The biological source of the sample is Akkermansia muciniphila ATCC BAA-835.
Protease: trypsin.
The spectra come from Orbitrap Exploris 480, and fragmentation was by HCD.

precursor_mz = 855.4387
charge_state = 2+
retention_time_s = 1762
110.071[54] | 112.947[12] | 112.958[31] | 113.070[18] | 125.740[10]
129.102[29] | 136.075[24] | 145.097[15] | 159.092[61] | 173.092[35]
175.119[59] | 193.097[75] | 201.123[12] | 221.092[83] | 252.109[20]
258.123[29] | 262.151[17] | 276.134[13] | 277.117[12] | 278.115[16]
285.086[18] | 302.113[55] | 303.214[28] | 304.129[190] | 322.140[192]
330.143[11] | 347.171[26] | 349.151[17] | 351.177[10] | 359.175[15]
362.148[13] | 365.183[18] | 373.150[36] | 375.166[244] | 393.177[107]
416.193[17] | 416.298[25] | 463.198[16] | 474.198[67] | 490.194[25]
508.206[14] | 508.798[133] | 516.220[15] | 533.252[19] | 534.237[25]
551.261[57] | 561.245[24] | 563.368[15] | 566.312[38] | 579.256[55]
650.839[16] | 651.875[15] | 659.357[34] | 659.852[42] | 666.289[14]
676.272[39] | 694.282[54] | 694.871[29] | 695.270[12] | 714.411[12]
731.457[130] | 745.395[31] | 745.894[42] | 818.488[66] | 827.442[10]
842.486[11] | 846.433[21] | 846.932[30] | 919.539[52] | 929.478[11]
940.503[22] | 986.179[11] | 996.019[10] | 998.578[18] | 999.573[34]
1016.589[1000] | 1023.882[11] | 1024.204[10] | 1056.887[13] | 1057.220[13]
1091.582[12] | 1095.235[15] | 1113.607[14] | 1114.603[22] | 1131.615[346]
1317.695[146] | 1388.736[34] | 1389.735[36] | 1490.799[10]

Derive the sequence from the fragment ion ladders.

Given a precursor m/z of 855.4387 and a charge of 2+, the neutral mass equals 1708.863 Da.

y fragments, read from the C-terminus, starting with one water and one proton (19.018):
y1 175.119: +156.101 = R
y2 303.214: +128.095 = K
y3 416.298: +113.084 = L/I
y4 563.368: +147.070 = F
y6 731.457: +168.089 = perhaps A + P (order unknown)
y7 818.488: +87.031 = S
y8 919.539: +101.051 = T
y9 1016.589: +97.050 = P
y10 1131.615: +115.026 = D
y11 1317.695: +186.080 = W
y12 1388.736: +71.041 = A
Last y -> MH+ (whole peptide): 321.13 = a stretch that the mass alone does not identify

The b ions, taken from the N-terminus, build up from a proton (1.007):
b2 221.092: +220.085 = perhaps G + Y (order unknown)
b3 322.140: +101.048 = T
b4 393.177: +71.037 = A
b5 579.256: +186.079 = W
b6 694.282: +115.026 = D

Combined: {220.085}TAWDPTS{168.089}FLKR. These steps give only the mass of each gap. Any L could be I.

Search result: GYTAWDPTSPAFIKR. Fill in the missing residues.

- GY: calculated 220.085, observed 220.085
- PA: calculated 168.090, observed 168.089
The peptide's calculated mass is 1708.857 Da.

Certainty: very high
What each peak is: 136.075 -> Y immonium; 145.097 -> internal TA-CO; 159.092 -> W immonium; 173.092 -> internal TA; 175.119 -> y1; 193.097 -> a2; 221.092 -> b2; 258.123 -> internal AW; 302.113 -> internal WD; 303.214 -> y2; 304.129 -> b3-H2O; 322.140 -> b3; 365.183 -> a4; 373.150 -> internal AWD; 375.166 -> b4-H2O; 393.177 -> b4; 416.298 -> y3; 474.198 -> internal TAWD; 508.798 -> y9++; 551.261 -> a5; 561.245 -> b5-H2O; 563.368 -> y4; 566.312 -> y10++; 579.256 -> b5; 650.839 -> y11-NH3++; 659.357 -> y11++; 666.289 -> a6; 676.272 -> b6-H2O; 694.282 -> b6; 694.871 -> y12++; 731.457 -> y6; 745.395 -> y13++; 745.894 -> y13++ iso1; 818.488 -> y7; 846.433 -> precursor-H2O++; 846.932 -> precursor-H2O++ iso1; 919.539 -> y8; 998.578 -> y9-H2O; 1016.589 -> y9; 1113.607 -> y10-H2O; 1131.615 -> y10; 1317.695 -> y11; 1388.736 -> y12; 1389.735 -> y12 iso1